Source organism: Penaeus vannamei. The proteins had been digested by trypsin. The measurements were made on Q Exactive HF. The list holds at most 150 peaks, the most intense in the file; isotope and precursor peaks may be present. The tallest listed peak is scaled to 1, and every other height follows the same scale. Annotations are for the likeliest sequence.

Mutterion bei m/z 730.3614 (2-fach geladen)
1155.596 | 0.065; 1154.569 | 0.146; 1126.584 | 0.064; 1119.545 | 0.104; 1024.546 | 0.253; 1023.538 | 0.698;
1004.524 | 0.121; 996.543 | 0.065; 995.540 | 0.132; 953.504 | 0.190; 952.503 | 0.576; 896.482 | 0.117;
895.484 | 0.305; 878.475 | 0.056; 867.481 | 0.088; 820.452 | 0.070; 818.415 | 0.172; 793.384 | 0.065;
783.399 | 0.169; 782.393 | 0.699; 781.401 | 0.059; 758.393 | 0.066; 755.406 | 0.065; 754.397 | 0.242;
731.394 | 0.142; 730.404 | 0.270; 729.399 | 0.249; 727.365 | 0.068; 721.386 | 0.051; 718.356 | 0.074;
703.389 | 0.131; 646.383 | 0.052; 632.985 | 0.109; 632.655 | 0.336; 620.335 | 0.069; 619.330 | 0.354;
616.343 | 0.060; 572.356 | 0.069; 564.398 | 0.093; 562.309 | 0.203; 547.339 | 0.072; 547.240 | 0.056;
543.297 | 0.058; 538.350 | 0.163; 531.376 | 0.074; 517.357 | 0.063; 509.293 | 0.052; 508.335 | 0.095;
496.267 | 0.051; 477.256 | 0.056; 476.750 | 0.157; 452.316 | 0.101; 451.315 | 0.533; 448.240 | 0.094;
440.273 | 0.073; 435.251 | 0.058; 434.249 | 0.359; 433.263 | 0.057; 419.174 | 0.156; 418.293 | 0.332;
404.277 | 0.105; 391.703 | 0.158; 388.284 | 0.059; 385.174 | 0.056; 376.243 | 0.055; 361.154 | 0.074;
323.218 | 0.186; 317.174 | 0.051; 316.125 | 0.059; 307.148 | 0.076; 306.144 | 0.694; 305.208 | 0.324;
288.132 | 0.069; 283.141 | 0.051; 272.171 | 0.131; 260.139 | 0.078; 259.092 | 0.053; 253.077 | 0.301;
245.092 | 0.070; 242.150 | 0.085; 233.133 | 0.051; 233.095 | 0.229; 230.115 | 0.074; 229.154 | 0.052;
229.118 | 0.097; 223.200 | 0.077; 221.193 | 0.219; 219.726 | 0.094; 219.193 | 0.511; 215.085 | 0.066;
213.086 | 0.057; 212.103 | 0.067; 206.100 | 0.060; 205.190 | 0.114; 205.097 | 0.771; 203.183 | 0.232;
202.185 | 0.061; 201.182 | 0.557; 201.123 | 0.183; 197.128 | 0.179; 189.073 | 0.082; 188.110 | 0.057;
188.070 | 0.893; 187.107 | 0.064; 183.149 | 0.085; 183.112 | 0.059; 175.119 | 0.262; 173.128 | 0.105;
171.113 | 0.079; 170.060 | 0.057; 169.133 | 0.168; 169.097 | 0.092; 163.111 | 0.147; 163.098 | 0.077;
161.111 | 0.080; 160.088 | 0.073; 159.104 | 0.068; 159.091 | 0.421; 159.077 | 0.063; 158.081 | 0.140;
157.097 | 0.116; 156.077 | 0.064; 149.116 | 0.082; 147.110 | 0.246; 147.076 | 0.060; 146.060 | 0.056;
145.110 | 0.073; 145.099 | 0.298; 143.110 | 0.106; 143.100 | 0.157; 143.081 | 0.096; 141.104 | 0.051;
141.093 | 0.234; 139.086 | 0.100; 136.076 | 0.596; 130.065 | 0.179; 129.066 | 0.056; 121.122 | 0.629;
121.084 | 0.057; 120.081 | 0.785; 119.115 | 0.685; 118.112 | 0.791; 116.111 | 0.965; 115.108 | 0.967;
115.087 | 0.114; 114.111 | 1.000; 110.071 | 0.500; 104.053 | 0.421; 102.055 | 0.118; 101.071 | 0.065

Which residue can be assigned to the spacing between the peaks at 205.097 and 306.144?
A gap of 101.047 fits threonine (T), residue mass 101.048.

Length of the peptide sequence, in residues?
Length: 10 residues.

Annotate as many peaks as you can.
Imm-Q (101.071), Imm-E (102.055), Imm-M (104.053), tag reporter (114.111), tag reporter (115.108), tag reporter (116.111), tag reporter (118.112), tag reporter (119.115), tag reporter (121.122), Imm-Y (136.076), Imm-W (159.091), y1 (205.097), y1 isotope (206.100), internal-LGA (242.150), y2-H2O (288.132), y2 (306.144), y2 isotope (307.148), internal-GAMT (361.154), y3-H2O (419.174), b1 (434.249), b1 isotope (435.251), y5-H2O (547.240), b2 (562.309), b3 (619.330), b3 isotope (620.335), a4 (754.397), a4 isotope (755.406), b4 (782.393), b4 isotope (783.399), a5 (867.481), b5 (895.484), b5 isotope (896.482), b6 (952.503), b6 isotope (953.504), a7 (995.540), a7 isotope (996.543), b7 (1023.538), b7 isotope (1024.546), a8 (1126.584), b8 (1154.569)

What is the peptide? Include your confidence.
#1 (itraq8)-EQGYLGAMTW [very high, 99%]

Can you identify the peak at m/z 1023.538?
What appears at m/z 1023.538 is b7, namely the first 7 residues (EQGYLGA), charge 1+.

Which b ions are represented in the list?
b1, b2, b3, b4, b5, b6, b7 and b8.

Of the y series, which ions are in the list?
y1 and y2.